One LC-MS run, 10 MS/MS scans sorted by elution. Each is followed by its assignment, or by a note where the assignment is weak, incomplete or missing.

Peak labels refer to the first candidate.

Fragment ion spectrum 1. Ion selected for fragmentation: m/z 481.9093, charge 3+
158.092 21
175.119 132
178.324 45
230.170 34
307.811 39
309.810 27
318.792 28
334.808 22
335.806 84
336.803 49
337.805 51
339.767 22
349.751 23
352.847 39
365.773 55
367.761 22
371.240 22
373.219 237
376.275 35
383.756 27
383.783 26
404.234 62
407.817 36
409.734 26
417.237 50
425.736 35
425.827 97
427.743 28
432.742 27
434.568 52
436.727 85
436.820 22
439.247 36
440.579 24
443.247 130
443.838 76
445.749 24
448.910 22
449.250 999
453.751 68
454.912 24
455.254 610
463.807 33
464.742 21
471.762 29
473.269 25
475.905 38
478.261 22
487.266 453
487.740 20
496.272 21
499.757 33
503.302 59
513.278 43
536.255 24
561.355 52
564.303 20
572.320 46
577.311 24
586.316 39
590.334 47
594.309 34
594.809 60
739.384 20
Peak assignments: 158.092 is y1-NH3; 175.119 is y1; 230.170 is cleaved tag; 373.219 is y3; 404.234 is b2; 417.237 is b6 2+; 445.749 is b7 2+; 449.250 is p-H3PO4 3+; 471.762 is y9-H3PO4 2+; 475.905 is p-H2O 3+; 487.266 is b8-H3PO4 2+; 503.302 is b3; 513.278 is y5-H3PO4; 536.255 is b8 2+; 572.320 is b4-H2O; 586.316 is b10-H3PO4 2+; 590.334 is b4
Likeliest peptide: [TMT6plex]-SSVSSRGT[Phospho]PTR, very strong, 99%
Calculated mass: 1442.7082 Da
Intensity explained: 49%
Precursor neutral mass: 1442.706 Da

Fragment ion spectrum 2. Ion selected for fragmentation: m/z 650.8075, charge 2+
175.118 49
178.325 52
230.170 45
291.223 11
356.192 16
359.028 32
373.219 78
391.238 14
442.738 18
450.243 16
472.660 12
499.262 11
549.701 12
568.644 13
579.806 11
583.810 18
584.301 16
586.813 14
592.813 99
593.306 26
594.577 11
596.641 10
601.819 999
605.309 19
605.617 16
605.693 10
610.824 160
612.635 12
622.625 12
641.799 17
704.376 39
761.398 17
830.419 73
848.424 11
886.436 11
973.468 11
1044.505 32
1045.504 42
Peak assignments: 175.118 is y1; 230.170 is cleaved tag; 356.192 is y3-NH3; 373.219 is y3; 499.262 is y5-H3PO4; 601.819 is p-H3PO4 2+; 605.309 is b4; 641.799 is p-H2O 2+; 704.376 is b5; 761.398 is b6; 830.419 is b7-H3PO4; 886.436 is y9-H3PO4
Likeliest peptide: [TMT6plex]-SNSSVGS[Phospho]PTR, very strong, 99%
Calculated mass: 1299.6023 Da
Intensity explained: 67%
Precursor neutral mass: 1299.600 Da

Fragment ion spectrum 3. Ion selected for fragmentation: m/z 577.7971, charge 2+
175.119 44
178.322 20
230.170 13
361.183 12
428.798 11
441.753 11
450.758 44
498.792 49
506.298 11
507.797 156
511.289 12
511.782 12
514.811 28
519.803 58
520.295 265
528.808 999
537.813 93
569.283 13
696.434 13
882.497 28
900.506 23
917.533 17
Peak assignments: 175.119 is y1; 230.170 is cleaved tag; 361.183 is y3; 441.753 is b6-H3PO4 2+; 528.808 is p-H3PO4 2+; 569.283 is p-NH3 2+; 696.434 is b4-H3PO4; 882.497 is b6-H3PO4
Likeliest peptide: [TMT6plex]-LRQS[Phospho]GER, strong, 90%
Calculated mass: 1153.5808 Da
Intensity explained: 59%
Precursor neutral mass: 1153.580 Da

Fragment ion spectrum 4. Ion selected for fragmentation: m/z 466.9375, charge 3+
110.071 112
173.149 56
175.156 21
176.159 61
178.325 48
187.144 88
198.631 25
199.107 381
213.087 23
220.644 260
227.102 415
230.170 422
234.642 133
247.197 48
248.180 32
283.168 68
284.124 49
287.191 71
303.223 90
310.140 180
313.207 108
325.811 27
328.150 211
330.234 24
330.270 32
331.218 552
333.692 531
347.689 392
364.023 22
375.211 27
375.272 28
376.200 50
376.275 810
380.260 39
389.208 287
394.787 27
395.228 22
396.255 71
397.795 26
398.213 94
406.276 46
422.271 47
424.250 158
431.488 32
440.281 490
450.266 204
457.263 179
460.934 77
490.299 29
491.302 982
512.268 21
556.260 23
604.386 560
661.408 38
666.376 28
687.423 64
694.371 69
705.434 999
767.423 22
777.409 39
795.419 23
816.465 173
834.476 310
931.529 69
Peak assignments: 110.071 is imm(H); 199.107 is internal PE-CO; 227.102 is internal PE; 230.170 is cleaved tag; 234.642 is b2 2+; 283.168 is b3 2+; 303.223 is a1; 310.140 is internal PET-H2O; 328.150 is internal PET; 331.218 is b1; 347.689 is b4 2+; 376.275 is y1; 389.208 is b5-H2O 2+; 398.213 is b5 2+; 440.281 is a2; 450.266 is b2-H2O; 457.263 is y6-H2O 2+; 460.934 is p-H2O 3+; 491.302 is y2; 512.268 is b7 2+; 556.260 is internal PETLD; 604.386 is y3; 666.376 is a4; 687.423 is y4-H2O; 694.371 is b4; 705.434 is y4; 767.423 is a5; 777.409 is b5-H2O; 795.419 is b5; 816.465 is y5-H2O; 834.476 is y5; 931.529 is y6
Likeliest peptide: [TMT6plex]-THPETLDK[TMT6plex], very strong, 99%
Calculated mass: 1397.7920 Da
Intensity explained: 80%
Precursor neutral mass: 1397.791 Da

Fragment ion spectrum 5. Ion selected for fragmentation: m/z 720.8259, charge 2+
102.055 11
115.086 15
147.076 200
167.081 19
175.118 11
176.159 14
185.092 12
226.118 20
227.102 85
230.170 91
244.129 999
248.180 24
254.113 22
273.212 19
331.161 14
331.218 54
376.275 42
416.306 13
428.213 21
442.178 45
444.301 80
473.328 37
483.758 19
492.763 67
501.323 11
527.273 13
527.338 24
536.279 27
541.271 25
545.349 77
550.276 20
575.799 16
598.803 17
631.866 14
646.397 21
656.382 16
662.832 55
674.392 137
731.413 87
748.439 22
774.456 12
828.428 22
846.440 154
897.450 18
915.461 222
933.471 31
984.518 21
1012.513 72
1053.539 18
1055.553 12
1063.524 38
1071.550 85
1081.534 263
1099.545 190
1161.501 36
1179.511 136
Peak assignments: 102.055 is imm(E); 147.076 is y1; 167.081 is internal PS-H2O; 185.092 is internal PS; 226.118 is y2-H2O; 227.102 is y2-NH3; 230.170 is cleaved tag; 244.129 is y2; 331.161 is y3; 331.218 is b1; 416.306 is a2; 428.213 is y4; 444.301 is b2; 527.338 is b3-H2O; 545.349 is b3; 646.397 is a4; 656.382 is b4-H2O; 674.392 is b4; 731.413 is b5; 828.428 is b6-H2O; 846.440 is b6; 915.461 is b7-H3PO4; 1012.513 is b8-H3PO4; 1099.545 is b9-H3PO4; 1179.511 is b9-H2O
Likeliest peptide: [TMT6plex]-TLTEGDS[Phospho]PSPQ, very strong, 98%
Calculated mass: 1439.6384 Da
Intensity explained: 72%
Precursor neutral mass: 1439.637 Da

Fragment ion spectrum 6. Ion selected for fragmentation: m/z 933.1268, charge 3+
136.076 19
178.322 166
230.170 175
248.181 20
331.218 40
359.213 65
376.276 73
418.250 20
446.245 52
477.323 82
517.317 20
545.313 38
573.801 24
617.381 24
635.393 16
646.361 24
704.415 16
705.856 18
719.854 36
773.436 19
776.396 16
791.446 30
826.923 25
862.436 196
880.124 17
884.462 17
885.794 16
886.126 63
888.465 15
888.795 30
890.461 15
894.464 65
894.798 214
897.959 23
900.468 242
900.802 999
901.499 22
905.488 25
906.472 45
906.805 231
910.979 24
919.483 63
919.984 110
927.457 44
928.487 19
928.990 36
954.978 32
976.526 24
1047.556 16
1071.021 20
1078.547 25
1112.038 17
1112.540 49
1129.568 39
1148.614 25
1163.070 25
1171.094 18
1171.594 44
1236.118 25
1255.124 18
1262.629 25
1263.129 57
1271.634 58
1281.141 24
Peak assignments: 136.076 is imm(Y); 230.170 is cleaved tag; 331.218 is a1; 359.213 is b1; 376.276 is y1; 418.250 is a2; 446.245 is b2; 477.323 is y2; 517.317 is a3; 545.313 is b3; 573.801 is b9 2+; 617.381 is y4-H2O; 635.393 is y4; 646.361 is b4; 704.415 is y5-H3PO4; 719.854 is b11 2+; 776.396 is b12 2+; 791.446 is y6-H3PO4; 826.923 is b13 2+; 862.436 is b6; 897.959 is b15 2+; 900.468 is p-H3PO4 3+; 905.488 is y7-H3PO4; 919.483 is y16-H3PO4 2+; 919.984 is y16-H3PO4 2+ M+1; 927.457 is p-NH3 3+; 954.978 is b16 2+; 976.526 is y8-H3PO4; 1047.556 is y9-H3PO4; 1112.038 is b20-H3PO4 2+; 1129.568 is b9-NH3; 1148.614 is y10-H3PO4; 1171.094 is y21-H3PO4 2+; 1171.594 is y21-H3PO4 2+ M+1
Likeliest peptide: [TMT6plex]-ESVTTDAGRYEITAANSS[Phospho]GTTK[TMT6plex], moderate, 75% or [TMT6plex]-ESVTTDAGRYEITAANS[Phospho]SGTTK[TMT6plex], very weak, 15% or [TMT6plex]-ESVTTDAGRYEITAANSSGT[Phospho]TK[TMT6plex], very weak, 5%
Positional isomers that this scan does not fully resolve.
Precursor neutral mass: 2796.359 Da

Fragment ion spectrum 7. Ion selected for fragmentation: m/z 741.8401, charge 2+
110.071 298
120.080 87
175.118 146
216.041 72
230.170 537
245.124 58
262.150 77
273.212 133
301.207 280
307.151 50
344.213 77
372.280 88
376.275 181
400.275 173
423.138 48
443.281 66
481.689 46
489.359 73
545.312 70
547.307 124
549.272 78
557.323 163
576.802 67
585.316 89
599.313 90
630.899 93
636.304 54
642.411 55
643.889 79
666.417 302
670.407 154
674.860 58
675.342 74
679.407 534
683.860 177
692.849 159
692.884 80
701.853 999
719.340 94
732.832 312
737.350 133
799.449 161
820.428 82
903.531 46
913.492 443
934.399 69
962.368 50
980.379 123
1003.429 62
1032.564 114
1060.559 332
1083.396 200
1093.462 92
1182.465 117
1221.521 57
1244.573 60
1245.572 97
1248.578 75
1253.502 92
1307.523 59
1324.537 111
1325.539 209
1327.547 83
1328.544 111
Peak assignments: 175.118 is y1; 216.041 is imm(Y(ph)); 230.170 is cleaved tag; 245.124 is y2-NH3; 262.150 is y2; 273.212 is a1; 301.207 is b1; 372.280 is a2; 400.275 is b2; 549.272 is b3; 636.304 is b4; 692.849 is p-H3PO4 2+; 719.340 is b5-H2O; 732.832 is p-H2O 2+; 737.350 is b5; 934.399 is y7; 962.368 is b6-H2O; 980.379 is b6; 1083.396 is y8; 1093.462 is b7; 1182.465 is y9; 1221.521 is b8
Likeliest peptide: [TMT6plex]-AVC[Methylthio]STY[Phospho]LQSR, very strong, 99%
Calculated mass: 1481.6611 Da
Intensity explained: 33%
Precursor neutral mass: 1481.666 Da

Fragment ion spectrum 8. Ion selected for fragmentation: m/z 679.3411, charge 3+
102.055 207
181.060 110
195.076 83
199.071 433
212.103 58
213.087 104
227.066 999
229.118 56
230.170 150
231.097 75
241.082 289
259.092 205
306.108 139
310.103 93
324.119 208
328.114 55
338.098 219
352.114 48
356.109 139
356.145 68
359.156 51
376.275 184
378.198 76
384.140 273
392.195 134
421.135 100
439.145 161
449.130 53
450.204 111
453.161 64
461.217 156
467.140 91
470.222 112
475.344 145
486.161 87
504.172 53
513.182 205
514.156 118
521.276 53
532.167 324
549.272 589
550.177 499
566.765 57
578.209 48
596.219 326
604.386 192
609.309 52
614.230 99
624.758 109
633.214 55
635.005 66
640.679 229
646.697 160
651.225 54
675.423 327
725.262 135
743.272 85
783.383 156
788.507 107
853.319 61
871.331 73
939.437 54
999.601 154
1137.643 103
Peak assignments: 102.055 is imm(E); 230.170 is cleaved tag; 376.275 is y1; 392.195 is b5 2+; 450.204 is b2; 470.222 is b7-H3PO4 2+; 475.344 is y2; 521.276 is a3; 549.272 is b3; 604.386 is y3; 624.758 is b9 2+; 675.423 is y4; 783.383 is b5; 788.507 is y5; 939.437 is b7-H3PO4; 999.601 is y7
Likeliest peptide: [TMT6plex]-C[Methylthio]AVPHSS[Phospho]PNLAEVK[TMT6plex], moderate, 75% or [TMT6plex]-C[Methylthio]AVPHS[Phospho]SPNLAEVK[TMT6plex], very weak, 20%
Positional isomers that this scan does not fully resolve.
Precursor neutral mass: 2035.001 Da

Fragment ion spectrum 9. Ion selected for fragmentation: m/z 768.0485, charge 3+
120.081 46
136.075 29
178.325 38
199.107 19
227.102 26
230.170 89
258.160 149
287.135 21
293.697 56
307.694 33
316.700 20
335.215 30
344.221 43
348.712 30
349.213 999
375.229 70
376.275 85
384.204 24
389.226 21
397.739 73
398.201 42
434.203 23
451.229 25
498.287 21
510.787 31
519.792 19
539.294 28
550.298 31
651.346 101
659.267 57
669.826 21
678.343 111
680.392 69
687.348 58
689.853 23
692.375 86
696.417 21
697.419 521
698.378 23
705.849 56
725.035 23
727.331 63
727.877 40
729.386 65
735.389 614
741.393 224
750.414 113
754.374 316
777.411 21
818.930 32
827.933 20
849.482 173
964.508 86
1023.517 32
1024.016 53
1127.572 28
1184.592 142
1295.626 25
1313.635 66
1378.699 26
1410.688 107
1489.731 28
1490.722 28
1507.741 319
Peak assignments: 120.081 is imm(F); 136.075 is imm(Y); 199.107 is internal PE-CO; 227.102 is internal PE; 230.170 is cleaved tag; 258.160 is b2 2+; 287.135 is y2-NH3; 307.694 is b3 2+; 349.213 is b4-H3PO4 2+; 397.739 is b5-H3PO4 2+; 398.201 is b4 2+; 434.203 is y3-NH3; 451.229 is y3; 498.287 is b2-NH3; 510.787 is b7-H3PO4 2+; 539.294 is b8-H3PO4 2+; 550.298 is y4; 651.346 is y5; 659.267 is internal PPEGYD; 678.343 is b10-H3PO4 2+; 697.419 is b4-H3PO4; 705.849 is y12 2+; 727.331 is b10 2+; 727.877 is b11-H3PO4 2+; 735.389 is p-H3PO4 3+; 750.414 is y6; 754.374 is y13 2+; 777.411 is b12-H3PO4 2+; 827.933 is b13-H3PO4 2+; 849.482 is y7; 964.508 is y8; 1127.572 is y9; 1184.592 is y10; 1295.626 is y11-H2O; 1313.635 is y11; 1410.688 is y12; 1489.731 is y13-H2O; 1490.722 is y13-NH3; 1507.741 is y13
Likeliest peptide: [TMT6plex]-ERVT[Phospho]PPEGYDVVTVFRE, very strong, 99%
Calculated mass: 2301.1245 Da
Intensity explained: 80%
Precursor neutral mass: 2301.124 Da

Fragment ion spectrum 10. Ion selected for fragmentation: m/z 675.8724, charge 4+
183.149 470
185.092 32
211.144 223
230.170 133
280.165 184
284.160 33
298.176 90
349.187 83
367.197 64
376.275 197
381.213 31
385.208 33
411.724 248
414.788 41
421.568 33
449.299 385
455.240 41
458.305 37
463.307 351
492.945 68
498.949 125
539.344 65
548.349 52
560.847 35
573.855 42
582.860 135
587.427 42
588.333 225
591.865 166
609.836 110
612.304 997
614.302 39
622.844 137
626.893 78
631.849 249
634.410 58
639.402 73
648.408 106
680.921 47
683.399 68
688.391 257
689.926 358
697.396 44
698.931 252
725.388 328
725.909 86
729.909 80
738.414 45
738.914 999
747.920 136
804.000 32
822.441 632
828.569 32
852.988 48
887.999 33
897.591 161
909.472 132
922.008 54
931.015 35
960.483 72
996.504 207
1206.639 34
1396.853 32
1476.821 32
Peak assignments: 183.149 is internal PI-CO; 185.092 is internal SP; 211.144 is internal PI; 230.170 is cleaved tag; 280.165 is internal PIS-H2O; 298.176 is internal PIS; 376.275 is y1; 385.208 is internal PISS; 411.724 is y5 2+; 414.788 is b4 2+; 449.299 is b5-H3PO4 2+; 455.240 is y6 2+; 463.307 is y2; 548.349 is b7-H3PO4 2+; 587.427 is b1; 588.333 is b7-H2O 2+; 591.865 is b8-H3PO4 2+; 612.304 is y3; 631.849 is b8-H2O 2+; 648.408 is b9-H3PO4 2+; 688.391 is b9-H2O 2+; 697.396 is b9 2+; 698.931 is b10-H3PO4 2+; 725.388 is y4; 738.914 is b10-H2O 2+; 747.920 is b10 2+; 804.000 is b12-H3PO4 2+; 822.441 is y5; 828.569 is b4; 852.988 is b12 2+; 897.591 is b5-H3PO4; 909.472 is y6; 931.015 is b14-H2O 2+; 996.504 is y7; 1206.639 is y9; 1396.853 is b10-H3PO4; 1476.821 is b10-H2O
Likeliest peptide: [TMT6plex]-K[TMT6plex]GLAS[Phospho]PTSITPISSPLC[Methylthio]SK[TMT6plex], very strong, 98%
Calculated mass: 2699.4611 Da
Intensity explained: 79%
Precursor neutral mass: 2699.460 Da

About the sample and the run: The analysed material came from Mus musculus. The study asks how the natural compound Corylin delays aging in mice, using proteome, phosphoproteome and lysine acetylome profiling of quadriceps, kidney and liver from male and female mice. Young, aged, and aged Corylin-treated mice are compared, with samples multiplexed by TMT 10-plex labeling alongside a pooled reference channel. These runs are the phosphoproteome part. Recorded for this sample: strain: C57BL/6J; material: quadriceps muscle; extract: TiO2 phosphopeptide enrichment (acetyl-lysine flow-through); sex: female; mixed groups: young, aged, aged + Corylin, pooled reference. The protease used was trypsin. Spectrometer: Orbitrap Fusion Lumos.